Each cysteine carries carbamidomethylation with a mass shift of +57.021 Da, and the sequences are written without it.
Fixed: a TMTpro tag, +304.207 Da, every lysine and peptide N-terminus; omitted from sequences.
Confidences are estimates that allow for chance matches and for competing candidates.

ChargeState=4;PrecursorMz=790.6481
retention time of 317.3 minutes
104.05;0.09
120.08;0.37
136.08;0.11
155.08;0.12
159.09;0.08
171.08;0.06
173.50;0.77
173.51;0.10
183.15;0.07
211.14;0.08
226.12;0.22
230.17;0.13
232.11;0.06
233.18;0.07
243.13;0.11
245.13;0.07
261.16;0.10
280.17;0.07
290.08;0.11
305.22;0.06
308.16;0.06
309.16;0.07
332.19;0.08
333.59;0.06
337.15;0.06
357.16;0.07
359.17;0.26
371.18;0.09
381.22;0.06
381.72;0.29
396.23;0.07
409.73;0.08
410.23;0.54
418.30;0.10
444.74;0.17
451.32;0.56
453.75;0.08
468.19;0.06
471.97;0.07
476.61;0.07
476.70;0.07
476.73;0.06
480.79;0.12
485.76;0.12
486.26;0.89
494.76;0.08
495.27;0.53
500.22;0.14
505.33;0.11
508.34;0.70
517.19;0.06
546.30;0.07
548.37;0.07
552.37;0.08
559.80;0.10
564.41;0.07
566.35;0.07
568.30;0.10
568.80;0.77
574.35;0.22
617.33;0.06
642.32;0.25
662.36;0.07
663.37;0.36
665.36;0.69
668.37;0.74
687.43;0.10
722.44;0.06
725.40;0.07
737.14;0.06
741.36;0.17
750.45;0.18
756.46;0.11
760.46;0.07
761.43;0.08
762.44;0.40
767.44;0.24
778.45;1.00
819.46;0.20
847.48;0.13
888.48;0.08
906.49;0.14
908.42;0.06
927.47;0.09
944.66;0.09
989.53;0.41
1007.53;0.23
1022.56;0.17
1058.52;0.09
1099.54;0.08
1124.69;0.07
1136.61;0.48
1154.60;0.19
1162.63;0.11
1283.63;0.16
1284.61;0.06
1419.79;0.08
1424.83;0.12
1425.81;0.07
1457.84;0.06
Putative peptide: SLCIPFNPLCELQPGAMCVCGK
Reliability: 0.99
Modifications: only the fixed ones; Elemental formula: C124[13C]14H225N31[15N]4O38S5; Theoretical neutral mass: 3158.5704 Da; Precursor mass error: -2.3 ppm; Protein: Bifunctional glutamate/proline--tRNA ligase (Eprs1, Q8CGC7); Measured neutral mass: 3158.563 Da; Residues whose order the peaks leave open: S1-L2, P5-F6, P8-Q13, P14-A16
Marked peaks:
104.05: immonium M
120.08: immonium F
226.12: int(PGA)
305.22: tag ion
357.16: int(PGAM)
359.17: int(PFN)
371.18: int(CIP)
451.32: y1
500.22: int(PLCE)
505.33: b2
508.34: y2
517.19: int(PGAMC)
642.32: y9^2+
665.36: b3
668.37: y3
741.36: int(PLCELQ)
750.45: a4
767.44: y4
778.45: b4
927.47: y5
1022.56: b6
1058.52: y6
1136.61: b7
1283.63: y9

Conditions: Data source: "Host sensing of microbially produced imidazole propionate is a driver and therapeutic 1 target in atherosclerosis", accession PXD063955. In terms of species, the sample is from Mus musculus. Protein cleavage by trypsin. Note that the data were acquired on Orbitrap Fusion with HCD fragmentation.